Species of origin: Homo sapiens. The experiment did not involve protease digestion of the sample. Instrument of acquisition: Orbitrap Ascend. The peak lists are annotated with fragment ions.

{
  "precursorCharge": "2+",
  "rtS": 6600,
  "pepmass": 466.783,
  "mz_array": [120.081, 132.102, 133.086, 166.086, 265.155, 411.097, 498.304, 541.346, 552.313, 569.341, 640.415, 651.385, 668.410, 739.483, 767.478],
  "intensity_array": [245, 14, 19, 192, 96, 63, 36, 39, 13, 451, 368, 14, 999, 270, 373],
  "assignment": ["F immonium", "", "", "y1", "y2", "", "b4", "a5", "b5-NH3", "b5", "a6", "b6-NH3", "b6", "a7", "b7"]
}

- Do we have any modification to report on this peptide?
  No.

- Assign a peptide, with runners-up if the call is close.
  RDLLAVVF [near certain]

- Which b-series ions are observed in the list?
  b4, b5, b6 and b7.

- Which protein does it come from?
  X-ray repair cross-complementing protein 6 (XRCC6, P12956), residues 80 to 87.

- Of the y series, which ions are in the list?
  y1 and y2.

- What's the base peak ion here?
  That's b6 at m/z 668.410, in other words the first 6 residues (RDLLAV), charge 1+.